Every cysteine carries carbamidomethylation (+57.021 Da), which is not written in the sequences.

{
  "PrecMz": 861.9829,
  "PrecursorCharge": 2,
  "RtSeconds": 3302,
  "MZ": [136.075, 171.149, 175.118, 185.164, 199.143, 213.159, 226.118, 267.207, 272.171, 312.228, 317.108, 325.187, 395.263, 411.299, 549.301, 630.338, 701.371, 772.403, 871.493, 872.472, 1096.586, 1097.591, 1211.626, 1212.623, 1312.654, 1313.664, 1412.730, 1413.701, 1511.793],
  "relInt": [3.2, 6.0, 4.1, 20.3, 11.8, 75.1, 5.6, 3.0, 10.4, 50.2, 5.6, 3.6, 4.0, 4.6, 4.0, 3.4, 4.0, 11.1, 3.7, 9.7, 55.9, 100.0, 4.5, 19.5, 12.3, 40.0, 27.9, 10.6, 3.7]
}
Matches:
1) VLVVTDPQVAATAWPR (0.99)
Modified residues: none | Chemical formula: C79H127N21O22 | Theoretical neutral mass: 1721.9465 Da | Explained intensity: 55% | Bonds covered: 11 of 15 | Protein match: hydroxyacid-oxoacid transhydrogenase (RAM_01725, A0A9R0NQL7) | Residues: 39-54 | Organism: Amycolatopsis mediterranei | Order not fixed by the main ion series: V1-L2, P7-Q8, T12-W14
What each peak is: 175.118 = y(1) +R, 272.171 = y(2) +P, 630.338 = y(5) +TAW, 701.371 = y(6) +A, 772.403 = y(7) +A, 871.493 = y(8) +V, 1096.586 = y(10) +PQ, 1211.626 = y(11) +D, 1312.654 = y(12) +T, 213.159 = b(2) +VL, 312.228 = b(3) +V, 411.299 = b(4) +V, 185.164 = a(2), 171.149 = int(VV-CO), 199.143 = int(VV), 226.118 = int(PQ), 325.187 = int(PQV)

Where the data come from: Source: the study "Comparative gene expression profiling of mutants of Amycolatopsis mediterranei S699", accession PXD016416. Sample: Amycolatopsis mediterranei S699. Sample conditions: material: cells. Cleaved with trypsin. Spectrometer: Q Exactive.